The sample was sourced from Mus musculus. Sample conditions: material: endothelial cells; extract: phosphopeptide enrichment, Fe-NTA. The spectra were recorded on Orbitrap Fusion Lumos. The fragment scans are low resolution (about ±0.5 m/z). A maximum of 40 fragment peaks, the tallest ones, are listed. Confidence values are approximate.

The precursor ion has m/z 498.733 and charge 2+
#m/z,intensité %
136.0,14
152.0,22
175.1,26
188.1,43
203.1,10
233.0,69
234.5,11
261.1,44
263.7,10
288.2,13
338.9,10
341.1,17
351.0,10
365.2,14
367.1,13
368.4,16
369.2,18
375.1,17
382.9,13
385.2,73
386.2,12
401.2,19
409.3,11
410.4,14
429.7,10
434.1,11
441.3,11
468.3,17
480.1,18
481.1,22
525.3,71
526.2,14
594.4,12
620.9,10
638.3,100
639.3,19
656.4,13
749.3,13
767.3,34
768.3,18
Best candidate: MELGT[Phospho]PLR
How sure: high
Modifications: phosphorylation on T5 | Elemental formula: C39H70N11O15PS | Theoretical neutral mass: 995.4511 Da | Matched intensity: 56% | Protein: Serine/arginine repetitive matrix protein 2 (Srrm2, Q8BTI8) | Location: 951-958 | Measured neutral mass: 995.451 Da | Residues the ladder does not order: M1-E2, L3-T5
Peak identities: 175.1 [y1]; 233.0 [a2]; 261.1 [b2]; 288.2 [y2]; 385.2 [y3]; 386.2 [y3 isotope]; 468.3 [y4-H3PO4]; 525.3 [y5-H3PO4]; 526.2 [y5-H3PO4 isotope]; 638.3 [y6-H3PO4]; 639.3 [y6-H3PO4 isotope]; 767.3 [y7-H3PO4]; 768.3 [y7-H3PO4 isotope]